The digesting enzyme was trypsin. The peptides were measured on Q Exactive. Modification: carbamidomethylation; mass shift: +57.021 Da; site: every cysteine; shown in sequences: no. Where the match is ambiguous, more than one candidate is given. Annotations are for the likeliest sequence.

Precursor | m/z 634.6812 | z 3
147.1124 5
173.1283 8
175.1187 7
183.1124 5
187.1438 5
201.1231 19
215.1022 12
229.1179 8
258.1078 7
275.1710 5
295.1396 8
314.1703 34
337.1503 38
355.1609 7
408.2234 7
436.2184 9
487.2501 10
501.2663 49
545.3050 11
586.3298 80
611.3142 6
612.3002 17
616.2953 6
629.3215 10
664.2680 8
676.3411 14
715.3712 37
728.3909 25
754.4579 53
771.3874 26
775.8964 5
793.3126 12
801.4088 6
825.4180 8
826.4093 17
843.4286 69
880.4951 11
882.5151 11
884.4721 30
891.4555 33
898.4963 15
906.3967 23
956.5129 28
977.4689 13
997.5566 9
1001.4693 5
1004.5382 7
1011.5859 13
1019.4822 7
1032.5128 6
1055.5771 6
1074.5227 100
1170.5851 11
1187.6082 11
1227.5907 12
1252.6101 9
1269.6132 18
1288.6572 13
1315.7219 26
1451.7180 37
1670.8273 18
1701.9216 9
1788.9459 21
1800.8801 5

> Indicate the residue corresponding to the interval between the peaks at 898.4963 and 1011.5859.
A difference of 113.0896 is observed; it matches leucine or isoleucine (L/I), residue mass 113.0841.

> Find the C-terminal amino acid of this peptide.
Lysine, K.

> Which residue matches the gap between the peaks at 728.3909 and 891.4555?
For a gap of 163.0646, the match is tyrosine (Y), with residue mass 163.0633.

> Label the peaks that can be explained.
147.1124 y1 +K
275.1710 y2 +Q
501.2663 y4 +PE
629.3215 y5 +Q
728.3909 y6 +V
891.4555 y7 +Y
1004.5382 y8 +I
1315.7219 y11 +PLT
1701.9216 y15
1788.9459 y16 +S
201.1231 b2 +IS
898.4963 b9
1011.5859 b10 +I
611.3142 y5-H2O
612.3002 y5-NH3
183.1124 b2-H2O
880.4951 b9-H2O
173.1283 a2
337.1503 int QPE-H2O
355.1609 int QPE

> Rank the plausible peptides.
ISNSGKPLTIYVQPEQK (0.99)

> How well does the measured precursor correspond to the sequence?
The m/z should be 634.6826 in theory, so the error is -2.1 ppm.